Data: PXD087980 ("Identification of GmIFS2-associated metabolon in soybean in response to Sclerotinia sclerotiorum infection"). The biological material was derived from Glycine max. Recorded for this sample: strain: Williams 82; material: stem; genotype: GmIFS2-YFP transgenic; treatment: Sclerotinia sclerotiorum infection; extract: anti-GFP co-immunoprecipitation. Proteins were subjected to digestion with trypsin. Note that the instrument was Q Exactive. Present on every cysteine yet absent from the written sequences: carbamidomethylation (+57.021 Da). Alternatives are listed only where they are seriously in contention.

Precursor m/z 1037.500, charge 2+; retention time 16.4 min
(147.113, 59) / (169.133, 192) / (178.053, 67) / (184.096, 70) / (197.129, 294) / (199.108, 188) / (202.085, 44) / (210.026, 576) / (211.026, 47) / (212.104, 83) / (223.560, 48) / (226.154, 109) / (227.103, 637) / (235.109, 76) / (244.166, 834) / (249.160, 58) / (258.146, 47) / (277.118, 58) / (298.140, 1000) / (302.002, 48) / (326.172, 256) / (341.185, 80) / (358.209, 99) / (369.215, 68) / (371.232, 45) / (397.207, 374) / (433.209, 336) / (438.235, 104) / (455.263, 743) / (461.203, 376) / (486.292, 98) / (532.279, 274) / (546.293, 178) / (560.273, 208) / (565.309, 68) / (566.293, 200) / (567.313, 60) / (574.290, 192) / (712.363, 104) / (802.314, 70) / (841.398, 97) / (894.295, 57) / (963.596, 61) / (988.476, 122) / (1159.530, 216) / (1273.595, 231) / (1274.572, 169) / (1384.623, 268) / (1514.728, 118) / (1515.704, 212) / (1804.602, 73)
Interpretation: VPEAYLQNGNFEEQPNPK 99%
Chemical formula: C92H136N24O31
Intensity explained: 75%
Order not shown by the fragments: V1-P2, L6-Q7, G9-N10, F11-E12, E13-Q14
Explained peaks: {"y1": 147.113, "a2": 169.133, "b2": 197.129, "int. PE-CO": 199.108, "int. PN": 212.104, "y2-H2O": 226.154, "int. PE": 227.103, "int. AY": 235.109, "y2": 244.166, "int. FE": 277.118, "int. PEA": 298.140, "b3": 326.172, "y3-NH3": 341.185, "y3": 358.209, "a4": 369.215, "b4": 397.207, "y4-NH3": 438.235, "y4": 455.263, "int. PEAY": 461.203, "a5": 532.279, "b5": 560.273, "y5-NH3": 566.293, "int. PEAYL": 574.290, "y6": 712.363, "y8": 988.476, "y10": 1159.530, "y11": 1273.595, "y12-NH3": 1384.623, "y13": 1514.728}